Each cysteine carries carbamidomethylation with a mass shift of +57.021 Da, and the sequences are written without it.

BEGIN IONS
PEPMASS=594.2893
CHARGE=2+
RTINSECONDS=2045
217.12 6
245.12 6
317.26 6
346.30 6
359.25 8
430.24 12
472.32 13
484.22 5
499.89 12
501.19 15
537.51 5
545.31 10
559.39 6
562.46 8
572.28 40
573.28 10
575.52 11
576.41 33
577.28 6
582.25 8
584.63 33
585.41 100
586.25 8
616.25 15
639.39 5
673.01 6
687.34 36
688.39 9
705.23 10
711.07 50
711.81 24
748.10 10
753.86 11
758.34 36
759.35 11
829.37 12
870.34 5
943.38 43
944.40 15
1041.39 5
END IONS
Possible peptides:
  LMNAADPEAQK, 99%
Error: -1.0 ppm
Share of listed intensity explained: 60%
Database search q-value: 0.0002
Precursor neutral mass: 1186.564 Da
Interpreted peaks: a2 217.12 | b2 245.12 | y3 346.30 | b3 359.25 | b4 430.24 | y9++ 472.32 | b5-NH3 484.22 | b5 501.19 | y5 572.28 | y5 M+1 573.28 | p-H2O++ 585.41 | b6 616.25 | y6 687.34 | y6 M+1 688.39 | y7 758.34 | y7 M+1 759.35 | y8 829.37 | y9 943.38 | y9 M+1 944.40 | b10 1041.39

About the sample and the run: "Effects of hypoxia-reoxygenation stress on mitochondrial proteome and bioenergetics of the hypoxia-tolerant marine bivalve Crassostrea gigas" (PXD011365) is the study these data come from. Organism of origin: Magallana gigas. The sample: material: gill mitochondria; extract: phosphoprotein-enriched mitochondrial proteins. Digested with trypsin. Tandem mass spectra were obtained by CID. MS2 resolution: low (0.5 m/z tolerance).